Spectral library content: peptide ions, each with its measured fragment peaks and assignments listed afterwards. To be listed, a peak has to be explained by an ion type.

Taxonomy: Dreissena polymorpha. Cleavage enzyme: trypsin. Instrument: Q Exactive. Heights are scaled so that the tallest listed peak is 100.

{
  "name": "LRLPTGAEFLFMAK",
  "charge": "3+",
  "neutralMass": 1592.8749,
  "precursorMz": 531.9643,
  "mz": [120.081,129.066,129.102,130.086,147.113,200.140,201.088,201.124,218.150,233.165,249.124,251.121,253.166,261.160,270.193,277.119,279.116,310.697,349.190,350.152,355.224,355.279,372.191,383.276,390.201,392.199,408.228,463.237,496.259,553.383,563.364,581.378,609.343,610.408,620.389,638.399,681.441,691.428,709.436,756.411,810.485,838.478,867.442,885.453,985.545],
  "RelativeIntensity": [100,6,22,10,23,9,7,4,44,26,4,12,21,33,21,8,14,4,36,6,7,8,6,23,6,6,14,3,54,7,4,7,28,6,6,42,30,4,39,27,24,50,6,9,11],
  "ion": ["imm. F","int. GA","y1-H2O","y1-NH3","y1","y2-H2O","int. AE","y2-NH3","y2","int. FL-CO","int. EF-CO","int. FM-CO","b2-NH3","int. FL","b2","int. EF","int. FM","b6-H2O^2+","y3","int. FMA","b7^2+","a3","int. EFL-H2O","b3","int. EFL","int. LFM","int. FLF","int. LFMA","y4","a5","b5-H2O","b5","y5","a6","b6-H2O","b6","a7","b7-H2O","b7","y6","a8","b8","y7-H2O","y7","b9"]
}
Chance of being right: 0.99

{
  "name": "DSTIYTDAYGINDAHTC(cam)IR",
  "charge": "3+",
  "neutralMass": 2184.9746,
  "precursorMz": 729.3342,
  "mz": [175.119,187.144,197.129,199.072,215.140,217.082,286.104,288.119,304.115,362.134,380.144,399.187,448.236,451.182,493.731,549.281,578.784,660.307,686.343,695.831,696.326,739.370,753.349,757.378,803.868,804.372,872.400,885.402,986.446,1099.528,1139.535,1156.555,1319.623,1505.674],
  "RelativeIntensity": [30,25,12,9,14,23,100,20,24,11,20,17,12,14,10,27,16,18,26,11,17,10,11,44,11,12,21,11,68,17,11,80,25,10],
  "ion": ["y1","int. TI-CO","int. TI-H2O","int. TD-H2O","int. TI","int. TD","b3-H2O","int. TDA","b3","int. YTD-H2O","int. YTD","b4-H2O","y3","int. YTDA","y8^2+","y4","y10^2+","y11^2+","y5","y12^2+","y12^2+ 13C","y6-H2O","y13^2+","y6","y14^2+","y14^2+ 13C","y7","y15^2+","y8","y9","y10-NH3","y10","y11","y13"]
}
Chance of being right: 0.95

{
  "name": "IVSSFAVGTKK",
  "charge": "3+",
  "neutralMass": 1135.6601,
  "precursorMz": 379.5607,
  "mz": [84.081,86.097,120.081,129.102,130.087,147.113,185.165,213.160,275.207,304.130,322.141,393.177,415.266,419.246,433.278,462.763,532.345,603.381,750.452,837.480,924.515],
  "RelativeIntensity": [26,100,45,38,6,10,32,9,6,8,5,4,4,2,19,3,16,18,11,4,5],
  "ion": ["imm. K-NH3","imm. L/I","imm. F","y1-H2O","y1-NH3","y1","a2","b2","y2","int. SSF-H2O","int. SSF","int. SSFA","y4-H2O","y8^2+","y4","y9^2+","y5","y6","y7","y8","y9"]
}
Chance of being right: 0.99

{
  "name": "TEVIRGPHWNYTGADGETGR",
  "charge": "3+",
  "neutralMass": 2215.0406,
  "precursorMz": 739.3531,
  "mz": [158.093,159.092,175.119,187.071,203.103,231.098,330.166,333.188,445.747,519.254,538.786,595.807,634.279,705.323,762.335,783.385,862.490,863.379,890.489,1026.446,1140.477,1326.583],
  "RelativeIntensity": [9,73,31,8,33,54,10,21,31,77,20,49,10,12,86,8,23,80,100,47,50,8],
  "ion": ["y1-NH3","imm. W","y1","int. AD","a2","b2","b3","y3","b8^2+","y5","b9^2+","b10^2+","y6","y7","y8","b14-NH3^2+","a8","y9","b8","y10","y11","y12"]
}
Chance of being right: 0.99

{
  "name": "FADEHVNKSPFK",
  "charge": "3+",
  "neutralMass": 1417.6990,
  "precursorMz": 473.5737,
  "mz": [110.071,120.081,129.102,130.087,147.113,187.071,191.118,209.140,217.133,219.113,237.134,245.128,249.098,267.109,294.181,366.177,382.133,391.234,453.171,478.265,478.770,534.285,543.289,600.804,627.313,636.322,720.405,819.479],
  "RelativeIntensity": [12,100,15,9,14,2,13,1,3,3,1,3,3,5,3,1,5,12,4,4,6,1,3,3,1,8,7,6],
  "ion": ["imm. H","imm. F","y1-H2O","y1-NH3","y1","int. AD","a2","int. HV-CO","int. PF-CO","b2","int. HV","int. PF","int. EH-H2O","int. EH","y2","int. EHV","int. DEH","y3","int. ADEH","y4","y8^2+","y9-H2O^2+","y9^2+","y10^2+","y11-H2O^2+","y11^2+","y6","y7"]
}
Chance of being right: 0.99

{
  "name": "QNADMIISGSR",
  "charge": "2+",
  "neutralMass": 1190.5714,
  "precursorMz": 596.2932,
  "mz": [84.045,86.097,87.056,101.071,158.093,175.119,225.099,226.082,243.109,297.120,319.173,389.180,406.205,411.164,412.146,519.289,587.289,632.372,763.414,878.440,949.479,1063.516],
  "RelativeIntensity": [43,99,49,34,15,46,30,34,17,31,17,17,67,17,71,100,40,56,54,49,50,15],
  "ion": ["imm. Q-NH3","imm. L/I","imm. N","a1","y1-NH3","y1","b2-H2O","b2-NH3","b2","b3-NH3","y3","y4-NH3","y4","b4-H2O","b4-NH3","y5","precursor-H2O^2+","y6","y7","y8","y9","y10"]
}
Chance of being right: 0.99